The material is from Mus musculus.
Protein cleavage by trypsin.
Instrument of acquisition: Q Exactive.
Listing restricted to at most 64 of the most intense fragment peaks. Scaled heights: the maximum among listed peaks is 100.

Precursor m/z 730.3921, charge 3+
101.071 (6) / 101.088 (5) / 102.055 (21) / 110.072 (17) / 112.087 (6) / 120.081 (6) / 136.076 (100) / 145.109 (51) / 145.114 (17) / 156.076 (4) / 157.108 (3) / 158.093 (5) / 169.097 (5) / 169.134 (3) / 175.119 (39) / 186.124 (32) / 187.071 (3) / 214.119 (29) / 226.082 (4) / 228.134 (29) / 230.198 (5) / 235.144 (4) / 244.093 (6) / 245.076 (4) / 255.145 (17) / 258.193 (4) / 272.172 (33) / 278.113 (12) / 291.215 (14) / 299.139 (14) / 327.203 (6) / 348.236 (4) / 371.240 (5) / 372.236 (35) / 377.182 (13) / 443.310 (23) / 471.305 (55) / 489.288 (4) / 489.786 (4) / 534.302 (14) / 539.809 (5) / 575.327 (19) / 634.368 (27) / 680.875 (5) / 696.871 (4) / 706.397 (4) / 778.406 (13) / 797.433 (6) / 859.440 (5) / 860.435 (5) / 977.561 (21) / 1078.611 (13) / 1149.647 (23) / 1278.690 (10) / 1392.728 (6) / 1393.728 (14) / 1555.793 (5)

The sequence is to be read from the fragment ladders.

The neutral mass is 2188.154 Da for the 3+ precursor at m/z 730.3921.

We read the y series from the C-terminus, starting from water plus a proton (19.018):
y1 175.119: +156.101 = R
y2 272.172: +97.053 = P
y3 371.240: +99.068 = V
y4 534.302: +163.062 = Y
y 977.561: +443.259 = an unresolved gap
y 1078.611: +101.050 = T
y 1149.647: +71.036 = A
y 1278.690: +129.043 = E
y 1392.728: +114.038 = N
y 1555.793: +163.065 = Y
From the last y ion to the whole peptide (MH+): 633.37 = an unresolved gap

b ladder as read from the N-terminus, with a proton (1.007) as the base:
b1 258.193: +257.186 = L/I with the terminal +144.10
b2 372.236: +114.043 = N
b3 471.305: +99.069 = V
b4 634.368: +163.063 = Y
b5 797.433: +163.065 = Y

Sequence with mass gaps: [iTRAQ4plex]-LNVYYNEAT[443.259 Da]YVPR. Mass does not tell L from I, so L stands for either.

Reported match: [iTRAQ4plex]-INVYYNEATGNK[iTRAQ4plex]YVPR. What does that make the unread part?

443.259 = GNK[iTRAQ4plex] (calculated 443.261)
The peptide's calculated mass is 2188.152 Da.

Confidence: very high
Annotated peaks:
immonium E	102.055
immonium R-NH3	112.087
immonium Y	136.076
intact tag	145.109
y1-H2O	157.108
y1-NH3	158.093
y1	175.119
y3++	186.124
NV internal	214.119
NE-H2O internal	226.082
a1	230.198
NE internal	244.093
y2-NH3	255.145
b1	258.193
y2	272.172
YN internal	278.113
y3	371.240
b2	372.236
NVY internal	377.182
a3	443.310
b3	471.305
y7++	489.288
y7++ M+1	489.786
y4	534.302
y8++	539.809
y9++	575.327
b4	634.368
y11++	696.871
y12++	778.406
b5	797.433
y7	977.561
y8	1078.611
y9	1149.647
y10	1278.690
y11	1392.728
y12	1555.793